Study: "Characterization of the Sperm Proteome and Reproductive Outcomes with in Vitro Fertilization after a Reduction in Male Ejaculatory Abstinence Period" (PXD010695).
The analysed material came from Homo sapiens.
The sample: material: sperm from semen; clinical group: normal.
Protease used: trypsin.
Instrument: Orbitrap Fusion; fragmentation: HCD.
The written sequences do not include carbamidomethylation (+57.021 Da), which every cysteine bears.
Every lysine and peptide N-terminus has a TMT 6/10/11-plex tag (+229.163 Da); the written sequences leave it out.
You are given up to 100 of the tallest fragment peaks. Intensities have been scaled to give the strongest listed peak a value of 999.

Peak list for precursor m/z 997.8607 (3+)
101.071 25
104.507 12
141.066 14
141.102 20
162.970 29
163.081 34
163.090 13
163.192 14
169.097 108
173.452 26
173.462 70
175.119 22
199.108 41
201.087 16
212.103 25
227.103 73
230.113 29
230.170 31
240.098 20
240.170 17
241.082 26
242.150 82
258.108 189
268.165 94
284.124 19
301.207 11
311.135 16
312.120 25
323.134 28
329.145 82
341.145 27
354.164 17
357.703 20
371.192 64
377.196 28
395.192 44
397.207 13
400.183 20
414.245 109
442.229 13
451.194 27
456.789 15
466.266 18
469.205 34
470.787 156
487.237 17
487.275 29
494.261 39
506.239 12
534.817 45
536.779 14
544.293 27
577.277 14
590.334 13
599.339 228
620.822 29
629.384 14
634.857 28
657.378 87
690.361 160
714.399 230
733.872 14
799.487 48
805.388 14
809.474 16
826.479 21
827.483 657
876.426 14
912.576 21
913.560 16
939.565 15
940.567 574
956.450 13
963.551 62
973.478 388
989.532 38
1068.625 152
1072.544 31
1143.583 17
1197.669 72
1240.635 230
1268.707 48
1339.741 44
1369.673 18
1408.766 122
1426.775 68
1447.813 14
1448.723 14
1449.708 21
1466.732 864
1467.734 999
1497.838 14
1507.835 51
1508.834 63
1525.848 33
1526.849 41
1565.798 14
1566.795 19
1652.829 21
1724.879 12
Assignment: AGEGLGLIQEAASVPEPAVPADLAEMAR
Certainty: confident
Share of listed intensity explained: 84% | From protein: Cancer/testis antigen 47A (CT47A1, Q5JQC4) | Precursor neutral mass: 2990.560 Da | Residues the ladder does not order: G2-E3, M26-A27
Matched peaks: y1 +R 175.119, y3 +MA 377.196, y4 +E 506.239, y5 +A 577.277, y6 +L 690.361, y7 +D 805.388, y8 +A 876.426, y9 +P 973.478, y10 +V 1072.544, y10²⁺ 536.779, y11 +A 1143.583, y12 +P 1240.635, y12²⁺ 620.822, y13 +E 1369.673, y14 +P 1466.732, y14²⁺ 733.872, y15 +V 1565.798, y16 +S 1652.829, b1 +A 301.207, b3 +GE 487.275, b4 +G 544.293, b5 +L 657.378, b6 +G 714.399, b7 +L 827.483, b8 +I 940.567, b9 +Q 1068.625, b10 +E 1197.669, b11 +A 1268.707, b12 +A 1339.741, b13 +S 1426.775, b14 +V 1525.848, y9-NH3 956.450, y14-H2O 1448.723, y14-NH3 1449.708, b7-H2O 809.474, b13-H2O 1408.766, b14-H2O 1507.835, a5 629.384, a7 799.487, a8 912.576, internal PA-CO 141.102, internal PA 169.097, internal PE-CO 199.108, internal EA 201.087, internal AAS-H2O 212.103, internal PE 227.103, internal AAS 230.113, internal QE-H2O 240.098, internal IQ 242.150, internal QE 258.108, internal PAV 268.165, internal PAD 284.124, internal QEA-H2O 311.135, internal QEA 329.145, internal IQE 371.192, internal PEPA 395.192, internal EPAV 397.207, internal QEAA 400.183, internal IQEA 442.229, internal PEPAV 494.261, imm. Q 101.071, whole tag 230.170, y14 M+1 1467.734, b14-H2O M+1 1508.834, b14 M+1 1526.849, y15 M+1 1566.795